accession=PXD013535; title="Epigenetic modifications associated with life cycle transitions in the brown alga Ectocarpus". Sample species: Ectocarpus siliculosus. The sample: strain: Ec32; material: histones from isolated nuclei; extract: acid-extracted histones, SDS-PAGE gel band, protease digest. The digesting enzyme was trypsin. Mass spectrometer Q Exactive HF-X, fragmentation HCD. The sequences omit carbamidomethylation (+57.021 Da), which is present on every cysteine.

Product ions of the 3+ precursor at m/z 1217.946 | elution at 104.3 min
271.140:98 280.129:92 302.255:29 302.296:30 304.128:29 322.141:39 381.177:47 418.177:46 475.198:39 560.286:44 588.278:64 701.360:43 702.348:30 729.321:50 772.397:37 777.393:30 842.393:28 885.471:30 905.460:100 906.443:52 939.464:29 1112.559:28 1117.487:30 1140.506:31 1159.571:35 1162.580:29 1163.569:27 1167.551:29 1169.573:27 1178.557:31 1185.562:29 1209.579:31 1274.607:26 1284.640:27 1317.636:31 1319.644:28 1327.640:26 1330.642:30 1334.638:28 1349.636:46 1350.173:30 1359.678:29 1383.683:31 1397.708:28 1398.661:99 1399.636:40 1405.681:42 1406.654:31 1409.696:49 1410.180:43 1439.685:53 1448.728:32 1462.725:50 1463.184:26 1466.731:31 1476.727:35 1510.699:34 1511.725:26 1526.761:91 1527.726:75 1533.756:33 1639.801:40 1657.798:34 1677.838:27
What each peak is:
280.129,y2
381.177,y3
729.321,y7
842.393,y8
271.140,b3
418.177,b4
475.198,b5
588.278,b6
701.360,b7
772.397,b8
885.471,b9
1397.708,b13
1526.761,b14
1639.801,b15
1167.551,y11-NH3
1169.573,b21-NH3^2+
1677.838,b31-H2O^2+
560.286,a6
304.128,int(GYT-H2O)
322.141,int(GYT)
702.348,int(PYVIND)
Proposed sequence: AAQM[+15.9949]GILALM[+15.9949]VHEELNNKPYVINDLLGAGYTFN 0.35